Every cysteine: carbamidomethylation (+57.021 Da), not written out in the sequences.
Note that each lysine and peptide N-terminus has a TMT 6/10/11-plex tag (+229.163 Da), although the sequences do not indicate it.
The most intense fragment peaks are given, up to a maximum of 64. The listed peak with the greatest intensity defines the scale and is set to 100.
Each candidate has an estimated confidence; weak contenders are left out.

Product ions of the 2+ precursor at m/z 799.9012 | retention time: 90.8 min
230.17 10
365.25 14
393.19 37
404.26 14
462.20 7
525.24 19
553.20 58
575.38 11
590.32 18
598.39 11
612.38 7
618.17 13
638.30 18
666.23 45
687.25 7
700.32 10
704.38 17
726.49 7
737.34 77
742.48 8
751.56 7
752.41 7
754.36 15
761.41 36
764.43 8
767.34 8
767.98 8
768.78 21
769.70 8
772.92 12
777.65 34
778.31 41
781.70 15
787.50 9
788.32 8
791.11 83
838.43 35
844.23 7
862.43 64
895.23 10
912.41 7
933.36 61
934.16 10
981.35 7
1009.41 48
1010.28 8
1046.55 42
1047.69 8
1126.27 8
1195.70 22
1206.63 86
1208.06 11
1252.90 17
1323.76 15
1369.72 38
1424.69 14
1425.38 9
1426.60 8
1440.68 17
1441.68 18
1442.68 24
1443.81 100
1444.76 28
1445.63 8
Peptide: YCLATGNWGATR
Posterior probability: 99%
Share of listed intensity explained: 59%
Bonds covered: 10 of 11
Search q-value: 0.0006
From protein: DNA-directed RNA polymerase subunit beta (PAPYR_7509, A0ABQ8UHD9)
Taxon: Paratrimastix pyriformis
Order not shown by the fragments: G9-A10
Peak annotations: 365.25 [a(1)], 393.19 [b(1)], 404.26 [y(4)], 525.24 [a(2)], 553.20 [b(2)], 590.32 [y(5)], 638.30 [a(3)], 666.23 [b(3)], 687.25 [y(6)-NH3], 704.38 [y(6)], 737.34 [b(4)], 761.41 [y(7)], 791.11 [prec-H2O 2+], 838.43 [b(5)], 862.43 [y(8)], 933.36 [y(9)], 934.16 [y(9) 13C], 1009.41 [b(7)], 1010.28 [b(7) 13C], 1046.55 [y(10)], 1047.69 [y(10) 13C], 1195.70 [b(8)], 1206.63 [y(11)], 1323.76 [b(10)], 1424.69 [b(11)]

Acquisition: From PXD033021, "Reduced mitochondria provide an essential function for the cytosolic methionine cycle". Sample species: Paratrimastix pyriformis. Experimental condition: material: cells; tmt channels: differential centrifugation subcellular fractions (LOPIT). Digestion was done with trypsin. Acquired on Orbitrap Fusion with CID. Fragment tolerance: 0.5 m/z.